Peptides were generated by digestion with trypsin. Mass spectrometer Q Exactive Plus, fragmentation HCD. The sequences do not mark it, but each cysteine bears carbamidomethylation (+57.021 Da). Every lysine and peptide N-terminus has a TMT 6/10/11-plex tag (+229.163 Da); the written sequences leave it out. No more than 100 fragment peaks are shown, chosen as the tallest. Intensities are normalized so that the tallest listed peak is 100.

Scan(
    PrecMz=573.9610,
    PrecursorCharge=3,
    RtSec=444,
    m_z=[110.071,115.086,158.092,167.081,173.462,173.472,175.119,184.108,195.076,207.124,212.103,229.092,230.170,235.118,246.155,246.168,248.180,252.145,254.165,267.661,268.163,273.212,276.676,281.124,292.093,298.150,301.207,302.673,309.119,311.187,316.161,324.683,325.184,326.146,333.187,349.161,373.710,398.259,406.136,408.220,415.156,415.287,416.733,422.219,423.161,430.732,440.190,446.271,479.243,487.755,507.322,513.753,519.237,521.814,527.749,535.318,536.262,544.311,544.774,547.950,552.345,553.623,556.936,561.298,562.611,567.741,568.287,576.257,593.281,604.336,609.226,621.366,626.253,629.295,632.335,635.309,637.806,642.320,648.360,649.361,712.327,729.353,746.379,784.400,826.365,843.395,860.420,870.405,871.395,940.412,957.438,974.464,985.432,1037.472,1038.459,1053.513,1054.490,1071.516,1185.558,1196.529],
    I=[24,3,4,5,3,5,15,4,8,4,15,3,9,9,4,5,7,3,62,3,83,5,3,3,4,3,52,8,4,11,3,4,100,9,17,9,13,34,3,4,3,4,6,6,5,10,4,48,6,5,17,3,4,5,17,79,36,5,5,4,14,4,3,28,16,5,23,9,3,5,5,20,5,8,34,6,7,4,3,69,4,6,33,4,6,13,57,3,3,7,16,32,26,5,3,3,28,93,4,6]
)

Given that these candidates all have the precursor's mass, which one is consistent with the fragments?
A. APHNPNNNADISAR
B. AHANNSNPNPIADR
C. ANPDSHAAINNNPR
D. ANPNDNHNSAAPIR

Candidate A. Number of matched b and y ions: 24 for A, 2 for B, 2 for C and 2 for D.

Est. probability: 99%
Peak identities: Imm-H (110.071), y1-NH3 (158.092), y1 (175.119), internal NP-CO (184.108), internal PH-CO (207.124), internal NP (212.103), internal NN (229.092), cleaved tag (230.170), internal PH (235.118), y2 (246.155), b3(2+) (268.163), a1 (273.212), b1 (301.207), y3-NH3 (316.161), b4(2+) (325.184), internal NPN (326.146), y3 (333.187), internal PHN (349.161), b5(2+) (373.710), b2 (398.259), internal NNAD (415.156), b6-NH3(2+) (422.219), b6(2+) (430.732), internal NPNN (440.190), y4 (446.271), b7-NH3(2+) (479.243), b7(2+) (487.755), a3 (507.322), y10-NH3(2+) (527.749), b3 (535.318), y10(2+) (536.262), b8(2+) (544.774), y5 (561.298), precursor-NH3(3+) (568.287), y11(2+) (593.281), a4 (621.366), internal PNNNAD (626.253), b10-NH3(2+) (629.295), y6 (632.335), b10(2+) (637.806), b4 (649.361), y7-NH3 (729.353), y7 (746.379), y8-NH3 (843.395), y8 (860.420), y9-NH3 (957.438), y9 (974.464), y10-H2O (1053.513), y10-NH3 (1054.490), y10 (1071.516), y11 (1185.558)